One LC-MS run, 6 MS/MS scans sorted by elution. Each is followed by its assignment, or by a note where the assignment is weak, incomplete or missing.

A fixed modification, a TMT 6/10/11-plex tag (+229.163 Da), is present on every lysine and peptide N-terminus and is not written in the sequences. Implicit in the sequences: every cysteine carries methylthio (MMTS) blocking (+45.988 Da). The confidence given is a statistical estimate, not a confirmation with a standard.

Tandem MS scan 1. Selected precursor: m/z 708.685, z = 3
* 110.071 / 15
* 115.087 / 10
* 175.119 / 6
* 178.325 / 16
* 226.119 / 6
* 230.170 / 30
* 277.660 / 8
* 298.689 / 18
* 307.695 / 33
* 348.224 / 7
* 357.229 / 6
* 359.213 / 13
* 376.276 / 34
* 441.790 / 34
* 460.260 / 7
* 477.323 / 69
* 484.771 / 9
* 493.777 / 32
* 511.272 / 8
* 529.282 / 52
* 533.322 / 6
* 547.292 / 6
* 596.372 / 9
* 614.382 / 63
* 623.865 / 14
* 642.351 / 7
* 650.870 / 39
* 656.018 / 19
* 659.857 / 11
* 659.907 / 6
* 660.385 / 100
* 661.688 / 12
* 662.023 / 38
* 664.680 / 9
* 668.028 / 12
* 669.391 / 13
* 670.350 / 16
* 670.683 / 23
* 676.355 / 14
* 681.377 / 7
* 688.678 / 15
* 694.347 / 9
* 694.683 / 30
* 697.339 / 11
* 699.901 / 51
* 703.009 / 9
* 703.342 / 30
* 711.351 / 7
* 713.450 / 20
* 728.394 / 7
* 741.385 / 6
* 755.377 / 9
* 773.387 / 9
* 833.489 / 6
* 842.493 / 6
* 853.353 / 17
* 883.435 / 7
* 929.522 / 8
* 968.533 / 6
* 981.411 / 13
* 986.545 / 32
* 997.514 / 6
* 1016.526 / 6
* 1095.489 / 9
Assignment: ETS(ph)PEQRGSEVHTK at M+1
Reliability: very likely
Calculated mass: 2122.0462 Da; Bond coverage: 11 of 13; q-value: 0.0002; Measured neutral mass: 2123.033 Da (M+1 peak); Order taken from the database: S3-E5
Assignments:
* 110.071 / 15 "imm. H"
* 115.087 / 10 "?"
* 175.119 / 6 "?"
* 178.325 / 16 "?"
* 226.119 / 6 "?"
* 230.170 / 30 "tag ion"
* 277.660 / 8 "?"
* 298.689 / 18 "y3-H2O++"
* 307.695 / 33 "y3++"
* 348.224 / 7 "y4-H2O++"
* 357.229 / 6 "y4++"
* 359.213 / 13 "b1"
* 376.276 / 34 "y1"
* 441.790 / 34 "?"
* 460.260 / 7 "b2"
* 477.323 / 69 "y2"
* 484.771 / 9 "y7-H2O++"
* 493.777 / 32 "y7++"
* 511.272 / 8 "?"
* 529.282 / 52 "b3-H3PO4"
* 533.322 / 6 "?"
* 547.292 / 6 "?"
* 596.372 / 9 "y3-H2O"
* 614.382 / 63 "y3"
* 623.865 / 14 "?"
* 642.351 / 7 "?"
* 650.870 / 39 "?"
* 656.018 / 19 "?"
* 659.857 / 11 "?"
* 659.907 / 6 "?"
* 660.385 / 100 "?"
* 661.688 / 12 "?"
* 662.023 / 38 "?"
* 664.680 / 9 "?"
* 668.028 / 12 "?"
* 669.391 / 13 "?"
* 670.350 / 16 "?"
* 670.683 / 23 "?"
* 676.355 / 14 "?"
* 681.377 / 7 "?"
* 688.678 / 15 "?"
* 694.347 / 9 "?"
* 694.683 / 30 "?"
* 697.339 / 11 "?"
* 699.901 / 51 "?"
* 703.009 / 9 "?"
* 703.342 / 30 "?"
* 711.351 / 7 "?"
* 713.450 / 20 "y4"
* 728.394 / 7 "?"
* 741.385 / 6 "?"
* 755.377 / 9 "b5-H3PO4"
* 773.387 / 9 "?"
* 833.489 / 6 "?"
* 842.493 / 6 "y5"
* 853.353 / 17 "b5"
* 883.435 / 7 "b6-H3PO4"
* 929.522 / 8 "y6"
* 968.533 / 6 "y7-H2O"
* 981.411 / 13 "b6"
* 986.545 / 32 "y7"
* 997.514 / 6 "?"
* 1016.526 / 6 "?"
* 1095.489 / 9 "?"

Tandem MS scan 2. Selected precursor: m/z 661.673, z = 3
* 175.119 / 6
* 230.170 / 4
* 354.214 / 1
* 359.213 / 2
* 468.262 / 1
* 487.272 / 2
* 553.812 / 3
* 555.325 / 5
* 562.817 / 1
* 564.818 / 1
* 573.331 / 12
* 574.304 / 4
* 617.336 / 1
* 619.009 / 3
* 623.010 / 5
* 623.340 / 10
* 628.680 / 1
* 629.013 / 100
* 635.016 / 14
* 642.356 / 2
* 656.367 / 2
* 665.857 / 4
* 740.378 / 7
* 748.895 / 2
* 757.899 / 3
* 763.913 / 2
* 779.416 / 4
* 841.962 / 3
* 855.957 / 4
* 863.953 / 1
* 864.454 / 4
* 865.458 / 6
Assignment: Q(deam)QSPS(ph)PIRHSPSPVR
Reliability: very likely
Calculated mass: 1981.9938 Da; Bond coverage: 9 of 14; Measured neutral mass: 1981.997 Da; Order taken from the database: P4-S5, P6-I7, P11-V14
Assignments:
* 175.119 / 6 "y1"
* 230.170 / 4 "tag ion"
* 354.214 / 1 "y3-NH3"
* 359.213 / 2 "b1"
* 468.262 / 1 "y8++"
* 487.272 / 2 "b2"
* 553.812 / 3 "b8-H3PO4++"
* 555.325 / 5 "y5"
* 562.817 / 1 "?"
* 564.818 / 1 "y10-NH3++"
* 573.331 / 12 "y10++"
* 574.304 / 4 "b3"
* 617.336 / 1 "?"
* 619.009 / 3 "?"
* 623.010 / 5 "?"
* 623.340 / 10 "?"
* 628.680 / 1 "?"
* 629.013 / 100 "prec-H3PO4+++"
* 635.016 / 14 "?"
* 642.356 / 2 "y6"
* 656.367 / 2 "y12-H3PO4++"
* 665.857 / 4 "b10-H3PO4++"
* 740.378 / 7 "b5-H3PO4"
* 748.895 / 2 "?"
* 757.899 / 3 "b12-H3PO4++"
* 763.913 / 2 "y14-H3PO4++"
* 779.416 / 4 "y7"
* 841.962 / 3 "?"
* 855.957 / 4 "b14-H3PO4++"
* 863.953 / 1 "?"
* 864.454 / 4 "?"
* 865.458 / 6 "?"

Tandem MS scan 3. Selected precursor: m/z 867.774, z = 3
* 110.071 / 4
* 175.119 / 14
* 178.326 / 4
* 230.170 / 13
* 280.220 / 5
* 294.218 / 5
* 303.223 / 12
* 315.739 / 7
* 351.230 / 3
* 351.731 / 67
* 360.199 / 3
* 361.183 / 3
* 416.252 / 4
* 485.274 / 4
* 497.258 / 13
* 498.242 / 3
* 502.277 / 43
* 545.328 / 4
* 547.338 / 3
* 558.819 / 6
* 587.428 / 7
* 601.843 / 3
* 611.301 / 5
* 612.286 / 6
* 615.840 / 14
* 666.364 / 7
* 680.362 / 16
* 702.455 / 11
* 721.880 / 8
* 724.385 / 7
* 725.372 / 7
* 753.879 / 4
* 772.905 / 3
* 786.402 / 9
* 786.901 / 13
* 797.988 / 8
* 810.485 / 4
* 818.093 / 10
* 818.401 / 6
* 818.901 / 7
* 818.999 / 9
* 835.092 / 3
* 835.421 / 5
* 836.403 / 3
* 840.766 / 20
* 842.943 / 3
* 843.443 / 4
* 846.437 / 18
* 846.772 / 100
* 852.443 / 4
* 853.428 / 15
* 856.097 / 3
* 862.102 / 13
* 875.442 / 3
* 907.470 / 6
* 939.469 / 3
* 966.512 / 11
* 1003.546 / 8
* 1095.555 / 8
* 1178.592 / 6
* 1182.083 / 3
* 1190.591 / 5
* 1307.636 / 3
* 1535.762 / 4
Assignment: KMEGDLNEMEIQ(deam)LNHANR
Reliability: toss-up
Other contenders: KMEGDLNEMEIQLN(deam)HANR, long shot; KMEGDLNEMEIQLNHAN(deam)R, long shot
Positional isomers that this scan does not fully resolve.
Measured neutral mass: 2600.300 Da
Assignments under the best match:
* 110.071 / 4 "imm. H"
* 175.119 / 14 "y1"
* 178.326 / 4 "?"
* 230.170 / 13 "tag ion"
* 280.220 / 5 "?"
* 294.218 / 5 "b1++"
* 303.223 / 12 "?"
* 315.739 / 7 "?"
* 351.230 / 3 "?"
* 351.731 / 67 "?"
* 360.199 / 3 "y3"
* 361.183 / 3 "?"
* 416.252 / 4 "?"
* 485.274 / 4 "?"
* 497.258 / 13 "y4"
* 498.242 / 3 "?"
* 502.277 / 43 "?"
* 545.328 / 4 "?"
* 547.338 / 3 "?"
* 558.819 / 6 "?"
* 587.428 / 7 "b1"
* 601.843 / 3 "?"
* 611.301 / 5 "y5"
* 612.286 / 6 "?"
* 615.840 / 14 "?"
* 666.364 / 7 "?"
* 680.362 / 16 "?"
* 702.455 / 11 "?"
* 721.880 / 8 "?"
* 724.385 / 7 "y6"
* 725.372 / 7 "?"
* 753.879 / 4 "?"
* 772.905 / 3 "?"
* 786.402 / 9 "?"
* 786.901 / 13 "?"
* 797.988 / 8 "?"
* 810.485 / 4 "?"
* 818.093 / 10 "?"
* 818.401 / 6 "?"
* 818.901 / 7 "?"
* 818.999 / 9 "?"
* 835.092 / 3 "?"
* 835.421 / 5 "?"
* 836.403 / 3 "y7-NH3"
* 840.766 / 20 "?"
* 842.943 / 3 "?"
* 843.443 / 4 "?"
* 846.437 / 18 "?"
* 846.772 / 100 "?"
* 852.443 / 4 "?"
* 853.428 / 15 "y7"
* 856.097 / 3 "?"
* 862.102 / 13 "prec-NH3+++"
* 875.442 / 3 "?"
* 907.470 / 6 "?"
* 939.469 / 3 "b12++"
* 966.512 / 11 "y8"
* 1003.546 / 8 "?"
* 1095.555 / 8 "y9"
* 1178.592 / 6 "?"
* 1182.083 / 3 "?"
* 1190.591 / 5 "?"
* 1307.636 / 3 "?"
* 1535.762 / 4 "?"

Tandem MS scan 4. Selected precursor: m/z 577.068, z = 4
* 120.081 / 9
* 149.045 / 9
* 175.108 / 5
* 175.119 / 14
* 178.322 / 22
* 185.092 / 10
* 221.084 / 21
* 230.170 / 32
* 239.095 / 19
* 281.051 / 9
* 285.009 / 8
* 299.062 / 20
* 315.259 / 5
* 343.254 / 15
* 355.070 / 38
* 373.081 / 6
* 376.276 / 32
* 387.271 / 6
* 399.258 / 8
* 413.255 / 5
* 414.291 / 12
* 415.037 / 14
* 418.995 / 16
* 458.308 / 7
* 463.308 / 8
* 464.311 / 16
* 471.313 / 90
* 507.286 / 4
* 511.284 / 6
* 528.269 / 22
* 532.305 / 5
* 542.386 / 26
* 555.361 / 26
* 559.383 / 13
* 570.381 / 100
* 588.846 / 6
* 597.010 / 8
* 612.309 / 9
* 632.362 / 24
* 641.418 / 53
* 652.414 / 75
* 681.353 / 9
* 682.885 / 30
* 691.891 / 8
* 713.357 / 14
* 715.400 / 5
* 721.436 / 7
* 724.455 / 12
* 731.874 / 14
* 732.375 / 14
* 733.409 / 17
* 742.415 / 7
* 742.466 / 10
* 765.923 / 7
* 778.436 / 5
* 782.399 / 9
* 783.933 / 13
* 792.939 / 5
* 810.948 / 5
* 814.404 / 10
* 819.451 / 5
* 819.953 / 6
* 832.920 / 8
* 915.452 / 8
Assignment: IAGVATTTSLRADS(ph)PPAVIR
Reliability: near certain
Calculated mass: 2304.2406 Da; Bond coverage: 13 of 19; Measured neutral mass: 2304.243 Da; Order taken from the database: S9-S14, V18-I19
Assignments:
* 120.081 / 9 "?"
* 149.045 / 9 "?"
* 175.108 / 5 "?"
* 175.119 / 14 "y1"
* 178.322 / 22 "?"
* 185.092 / 10 "?"
* 221.084 / 21 "?"
* 230.170 / 32 "tag ion"
* 239.095 / 19 "?"
* 281.051 / 9 "?"
* 285.009 / 8 "?"
* 299.062 / 20 "?"
* 315.259 / 5 "a1"
* 343.254 / 15 "b1"
* 355.070 / 38 "?"
* 373.081 / 6 "?"
* 376.276 / 32 "?"
* 387.271 / 6 "y3"
* 399.258 / 8 "?"
* 413.255 / 5 "?"
* 414.291 / 12 "b2"
* 415.037 / 14 "?"
* 418.995 / 16 "?"
* 458.308 / 7 "y4"
* 463.308 / 8 "?"
* 464.311 / 16 "?"
* 471.313 / 90 "b3"
* 507.286 / 4 "?"
* 511.284 / 6 "?"
* 528.269 / 22 "?"
* 532.305 / 5 "y10-H3PO4++"
* 542.386 / 26 "a4"
* 555.361 / 26 "y5"
* 559.383 / 13 "?"
* 570.381 / 100 "b4"
* 588.846 / 6 "y11-H3PO4++"
* 597.010 / 8 "?"
* 612.309 / 9 "?"
* 632.362 / 24 "y12-H3PO4++"
* 641.418 / 53 "b5"
* 652.414 / 75 "y6"
* 681.353 / 9 "y12++"
* 682.885 / 30 "y13-H3PO4++"
* 691.891 / 8 "?"
* 713.357 / 14 "?"
* 715.400 / 5 "?"
* 721.436 / 7 "y7-H3PO4"
* 724.455 / 12 "b6-H2O"
* 731.874 / 14 "y13++"
* 732.375 / 14 "y13++ 13C"
* 733.409 / 17 "y14-H3PO4++"
* 742.415 / 7 "?"
* 742.466 / 10 "b6"
* 765.923 / 7 "?"
* 778.436 / 5 "b14-H3PO4++"
* 782.399 / 9 "y14++"
* 783.933 / 13 "y15-H3PO4++"
* 792.939 / 5 "?"
* 810.948 / 5 "?"
* 814.404 / 10 "?"
* 819.451 / 5 "y16-H3PO4++"
* 819.953 / 6 "y16-H3PO4++ 13C"
* 832.920 / 8 "y15++"
* 915.452 / 8 "?"

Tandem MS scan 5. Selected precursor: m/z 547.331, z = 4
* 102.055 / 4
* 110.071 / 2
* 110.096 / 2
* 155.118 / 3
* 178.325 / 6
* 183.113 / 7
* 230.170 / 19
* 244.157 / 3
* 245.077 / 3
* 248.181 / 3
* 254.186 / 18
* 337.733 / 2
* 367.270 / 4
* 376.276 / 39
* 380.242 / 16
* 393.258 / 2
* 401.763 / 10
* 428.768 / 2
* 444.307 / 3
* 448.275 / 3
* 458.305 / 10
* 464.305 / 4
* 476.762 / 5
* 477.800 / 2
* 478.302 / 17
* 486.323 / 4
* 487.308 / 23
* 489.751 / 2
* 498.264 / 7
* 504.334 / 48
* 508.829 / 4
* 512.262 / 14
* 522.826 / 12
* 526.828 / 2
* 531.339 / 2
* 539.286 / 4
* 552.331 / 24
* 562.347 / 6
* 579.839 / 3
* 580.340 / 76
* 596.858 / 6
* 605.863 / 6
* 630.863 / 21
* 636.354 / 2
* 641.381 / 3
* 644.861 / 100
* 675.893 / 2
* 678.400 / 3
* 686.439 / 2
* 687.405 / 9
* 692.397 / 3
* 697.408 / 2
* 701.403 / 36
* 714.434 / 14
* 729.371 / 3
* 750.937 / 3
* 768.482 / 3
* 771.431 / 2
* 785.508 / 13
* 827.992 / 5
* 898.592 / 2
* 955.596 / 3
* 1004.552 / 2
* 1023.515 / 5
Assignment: SKQLEDELVS(-h2o)LQK
Reliability: very likely
Calculated mass: 2185.2927 Da; Bond coverage: 10 of 12; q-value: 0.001; Measured neutral mass: 2185.295 Da; Order taken from the database: S1-K2, S10-L11
Assignments:
* 102.055 / 4 "imm. E"
* 110.071 / 2 "?"
* 110.096 / 2 "?"
* 155.118 / 3 "S(-h2o)L-CO internal"
* 178.325 / 6 "?"
* 183.113 / 7 "S(-h2o)L internal"
* 230.170 / 19 "tag ion"
* 244.157 / 3 "y2-NH3++"
* 245.077 / 3 "ED internal"
* 248.181 / 3 "?"
* 254.186 / 18 "?"
* 337.733 / 2 "b2++"
* 367.270 / 4 "?"
* 376.276 / 39 "y1"
* 380.242 / 16 "?"
* 393.258 / 2 "y5++"
* 401.763 / 10 "b3++"
* 428.768 / 2 "?"
* 444.307 / 3 "?"
* 448.275 / 3 "?"
* 458.305 / 10 "b4++"
* 464.305 / 4 "?"
* 476.762 / 5 "?"
* 477.800 / 2 "?"
* 478.302 / 17 "?"
* 486.323 / 4 "y2-H2O"
* 487.308 / 23 "y2-NH3"
* 489.751 / 2 "?"
* 498.264 / 7 "?"
* 504.334 / 48 "y2"
* 508.829 / 4 "?"
* 512.262 / 14 "?"
* 522.826 / 12 "b5++"
* 526.828 / 2 "?"
* 531.339 / 2 "?"
* 539.286 / 4 "?"
* 552.331 / 24 "?"
* 562.347 / 6 "?"
* 579.839 / 3 "?"
* 580.340 / 76 "b6++"
* 596.858 / 6 "?"
* 605.863 / 6 "?"
* 630.863 / 21 "?"
* 636.354 / 2 "y9++"
* 641.381 / 3 "?"
* 644.861 / 100 "b7++"
* 675.893 / 2 "?"
* 678.400 / 3 "?"
* 686.439 / 2 "y4"
* 687.405 / 9 "?"
* 692.397 / 3 "b8-H2O++"
* 697.408 / 2 "?"
* 701.403 / 36 "b8++"
* 714.434 / 14 "?"
* 729.371 / 3 "?"
* 750.937 / 3 "b9++"
* 768.482 / 3 "y5-NH3"
* 771.431 / 2 "?"
* 785.508 / 13 "y5"
* 827.992 / 5 "?"
* 898.592 / 2 "y6"
* 955.596 / 3 "?"
* 1004.552 / 2 "?"
* 1023.515 / 5 "?"

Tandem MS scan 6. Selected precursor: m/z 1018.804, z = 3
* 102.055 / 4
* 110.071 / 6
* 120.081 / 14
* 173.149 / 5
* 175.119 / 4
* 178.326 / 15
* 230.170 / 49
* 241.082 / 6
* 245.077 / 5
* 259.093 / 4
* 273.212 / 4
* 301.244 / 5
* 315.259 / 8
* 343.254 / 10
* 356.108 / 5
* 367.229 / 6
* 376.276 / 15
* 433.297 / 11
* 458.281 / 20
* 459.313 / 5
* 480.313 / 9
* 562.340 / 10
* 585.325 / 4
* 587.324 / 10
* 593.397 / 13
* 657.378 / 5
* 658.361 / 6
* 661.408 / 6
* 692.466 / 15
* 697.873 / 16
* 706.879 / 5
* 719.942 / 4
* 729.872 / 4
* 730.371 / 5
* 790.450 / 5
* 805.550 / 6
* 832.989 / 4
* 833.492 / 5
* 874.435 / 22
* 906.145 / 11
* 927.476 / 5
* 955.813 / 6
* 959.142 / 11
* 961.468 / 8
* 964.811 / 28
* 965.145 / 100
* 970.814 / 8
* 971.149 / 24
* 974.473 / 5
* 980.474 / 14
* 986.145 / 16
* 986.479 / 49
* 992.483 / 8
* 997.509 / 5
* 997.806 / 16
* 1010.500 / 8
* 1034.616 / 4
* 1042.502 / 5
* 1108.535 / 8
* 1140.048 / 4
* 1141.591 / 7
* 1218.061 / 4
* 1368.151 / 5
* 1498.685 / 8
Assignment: LDEATDSFFQN(deam)PEAFHRES(ph)M(ox)K
Reliability: long shot
Other contenders: LDEATDSFFQ(deam)NPEAFHRES(ph)M(ox)K, long shot; LDEATDSFFQNPEAFHRES(ph)M(ox)K at M+1, long shot
The 1 Da shift has two readings: isotope or deamidation.
Measured neutral mass: 3053.390 Da
Assignments under the best match:
* 102.055 / 4 "imm. E"
* 110.071 / 6 "imm. H"
* 120.081 / 14 "imm. F"
* 173.149 / 5 "?"
* 175.119 / 4 "?"
* 178.326 / 15 "?"
* 230.170 / 49 "tag ion"
* 241.082 / 6 "?"
* 245.077 / 5 "?"
* 259.093 / 4 "?"
* 273.212 / 4 "?"
* 301.244 / 5 "?"
* 315.259 / 8 "a1"
* 343.254 / 10 "b1"
* 356.108 / 5 "?"
* 367.229 / 6 "?"
* 376.276 / 15 "y1"
* 433.297 / 11 "?"
* 458.281 / 20 "b2"
* 459.313 / 5 "y2-CH4SO"
* 480.313 / 9 "?"
* 562.340 / 10 "?"
* 585.325 / 4 "?"
* 587.324 / 10 "b3"
* 593.397 / 13 "?"
* 657.378 / 5 "?"
* 658.361 / 6 "b4"
* 661.408 / 6 "?"
* 692.466 / 15 "?"
* 697.873 / 16 "?"
* 706.879 / 5 "?"
* 719.942 / 4 "?"
* 729.872 / 4 "y10-H3PO4++"
* 730.371 / 5 "y10-H3PO4++ 13C"
* 790.450 / 5 "?"
* 805.550 / 6 "?"
* 832.989 / 4 "?"
* 833.492 / 5 "?"
* 874.435 / 22 "b6"
* 906.145 / 11 "?"
* 927.476 / 5 "?"
* 955.813 / 6 "?"
* 959.142 / 11 "?"
* 961.468 / 8 "b7"
* 964.811 / 28 "?"
* 965.145 / 100 "?"
* 970.814 / 8 "?"
* 971.149 / 24 "?"
* 974.473 / 5 "?"
* 980.474 / 14 "?"
* 986.145 / 16 "prec-H3PO4+++"
* 986.479 / 49 "prec-H3PO4+++ 13C"
* 992.483 / 8 "?"
* 997.509 / 5 "?"
* 997.806 / 16 "?"
* 1010.500 / 8 "?"
* 1034.616 / 4 "?"
* 1042.502 / 5 "?"
* 1108.535 / 8 "b8"
* 1140.048 / 4 "?"
* 1141.591 / 7 "?"
* 1218.061 / 4 "?"
* 1368.151 / 5 "?"
* 1498.685 / 8 "b11"

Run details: Derived from Mus musculus. The study asks how the natural compound Corylin delays aging in mice, using proteome, phosphoproteome and lysine acetylome profiling of quadriceps, kidney and liver from male and female mice. Young, aged, and aged Corylin-treated mice are compared, with samples multiplexed by TMT 10-plex labeling alongside a pooled reference channel. These runs are the phosphoproteome part. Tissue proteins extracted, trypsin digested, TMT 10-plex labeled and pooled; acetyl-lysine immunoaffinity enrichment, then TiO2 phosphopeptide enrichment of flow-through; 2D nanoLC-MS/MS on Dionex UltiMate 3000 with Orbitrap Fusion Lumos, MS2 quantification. Experimental condition: strain: C57BL/6J; material: quadriceps muscle; extract: TiO2 phosphopeptide enrichment (acetyl-lysine flow-through); sex: male; mixed groups: young, aged, aged + Corylin, pooled reference. Digestion of the proteins employed trypsin. Instrument for these spectra: Orbitrap Fusion Lumos.